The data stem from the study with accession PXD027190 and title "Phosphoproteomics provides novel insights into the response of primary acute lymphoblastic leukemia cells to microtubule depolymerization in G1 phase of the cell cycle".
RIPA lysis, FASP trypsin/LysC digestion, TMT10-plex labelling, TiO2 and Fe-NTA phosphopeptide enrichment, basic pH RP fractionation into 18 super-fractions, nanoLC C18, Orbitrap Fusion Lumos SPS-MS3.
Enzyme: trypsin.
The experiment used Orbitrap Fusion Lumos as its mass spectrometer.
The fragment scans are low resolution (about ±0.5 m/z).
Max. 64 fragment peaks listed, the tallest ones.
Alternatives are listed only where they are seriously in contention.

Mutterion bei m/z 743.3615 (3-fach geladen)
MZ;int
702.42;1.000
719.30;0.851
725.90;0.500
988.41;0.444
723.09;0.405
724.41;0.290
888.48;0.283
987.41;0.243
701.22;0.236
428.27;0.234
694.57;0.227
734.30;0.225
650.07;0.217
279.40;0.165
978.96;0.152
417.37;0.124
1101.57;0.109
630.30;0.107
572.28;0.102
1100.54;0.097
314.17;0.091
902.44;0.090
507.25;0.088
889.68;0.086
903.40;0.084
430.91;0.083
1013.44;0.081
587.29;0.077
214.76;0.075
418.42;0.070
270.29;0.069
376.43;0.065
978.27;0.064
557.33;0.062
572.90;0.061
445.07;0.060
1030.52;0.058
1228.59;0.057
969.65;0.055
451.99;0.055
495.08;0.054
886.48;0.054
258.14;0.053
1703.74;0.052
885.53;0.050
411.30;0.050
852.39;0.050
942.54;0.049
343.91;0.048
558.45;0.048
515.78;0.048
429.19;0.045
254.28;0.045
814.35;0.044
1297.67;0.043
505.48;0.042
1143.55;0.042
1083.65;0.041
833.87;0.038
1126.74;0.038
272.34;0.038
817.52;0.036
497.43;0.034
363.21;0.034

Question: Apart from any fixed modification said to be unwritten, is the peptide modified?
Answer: Yes, list a TMT 6/10/11-plex tag on the N-terminus and phosphorylation on S9.

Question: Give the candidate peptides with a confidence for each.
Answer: [+229.1629]-QTQDWVLQS[+79.9663]FEEPRR [secure]

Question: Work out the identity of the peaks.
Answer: y3^2 (214.76); y4^2 (279.40); y2-NH3 (314.17); y3-NH3 (411.30); y6^2 (417.37); y3 (428.27); y3 iso1 (429.19); y7-H3PO4^2 (451.99); y8-H3PO4^2 (515.78); y4 (557.33); y9-H3PO4^2 (572.28); b3 (587.29); b4 (702.42); b10-H3PO4^2 (723.09); b12-H3PO4^2 (852.39); y13^2 (885.53); b5 (888.48); y7-H3PO4 (902.44); b14-H3PO4^2 (978.96); b6 (987.41); y8-H3PO4 (1030.52); b7-NH3 (1083.65); b7 (1100.54); y9-H3PO4 (1143.55); b8 (1228.59); b9-H3PO4 (1297.67)

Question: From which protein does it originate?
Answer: Cingulin (CGN, Q9P2M7), residues 268 to 282.

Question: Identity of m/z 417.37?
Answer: The ion y6^2 accounts for m/z 417.37: the last 6 residues (FEEPRR), charge 2+.